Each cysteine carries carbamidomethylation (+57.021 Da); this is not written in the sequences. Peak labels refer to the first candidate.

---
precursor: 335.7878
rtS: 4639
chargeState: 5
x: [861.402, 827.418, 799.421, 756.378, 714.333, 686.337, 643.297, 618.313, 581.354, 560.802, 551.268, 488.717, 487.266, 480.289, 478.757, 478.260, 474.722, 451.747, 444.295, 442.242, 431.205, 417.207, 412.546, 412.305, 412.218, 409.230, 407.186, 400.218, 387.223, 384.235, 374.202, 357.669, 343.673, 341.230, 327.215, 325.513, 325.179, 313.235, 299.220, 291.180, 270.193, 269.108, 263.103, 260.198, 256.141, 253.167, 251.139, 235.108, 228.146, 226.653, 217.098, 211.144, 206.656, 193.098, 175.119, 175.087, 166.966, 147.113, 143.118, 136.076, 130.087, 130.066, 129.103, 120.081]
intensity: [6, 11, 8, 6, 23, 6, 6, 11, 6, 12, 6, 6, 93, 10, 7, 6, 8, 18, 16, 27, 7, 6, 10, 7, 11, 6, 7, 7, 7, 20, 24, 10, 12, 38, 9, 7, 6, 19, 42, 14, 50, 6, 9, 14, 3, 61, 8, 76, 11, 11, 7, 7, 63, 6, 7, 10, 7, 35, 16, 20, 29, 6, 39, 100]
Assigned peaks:
147.113: y1 +K
260.198: y2 +I
480.289: y4 +GY
487.266: y8 2+
325.179: y8 3+
560.802: y9 2+ +F
374.202: y9 3+
618.313: y10 2+ +D
412.546: y10 3+
270.193: b2 +LR
341.230: b3 +A
387.223: b7 2+
451.747: b8 2+ +E
129.103: y1-H2O
130.087: y1-NH3
478.260: y8-H2O 2+
478.757: y8-NH3 2+
253.167: b2-NH3
313.235: a3
228.146: int(RA)
235.108: int(DF-CO)
263.103: int(DF)
327.215: int(RAV)
442.242: int(RAVD)
120.081: immonium F
136.076: immonium Y
325.513: y8 3+ isotope
ID: LRAVDFAERHGYIK
Confidence in the match: 99%
PTMs: none
Calculated monoisotopic mass: 1673.9002 Da
Share of listed intensity explained: 64%
Precursor neutral mass: 1673.903 Da
Order not shown by the fragments: L1-R2, R9-H10, G11-Y12

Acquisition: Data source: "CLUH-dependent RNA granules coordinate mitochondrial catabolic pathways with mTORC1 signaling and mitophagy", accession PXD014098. The origin of the sample is Mus musculus. The study asks how the mRNA-binding protein CLUH organises mitochondrial metabolism in liver cells in response to nutrients. Label-free proteomics compared primary hepatocytes from liver-specific Cluh knockout mice and wild-type littermates, under basal glucose-rich medium and after 2 h of HBSS starvation. Experimental condition: material: primary hepatocytes; genotype: liver-specific Cluh knockout. The digestion used trypsin. Which instrument and fragmentation? Q Exactive and HCD.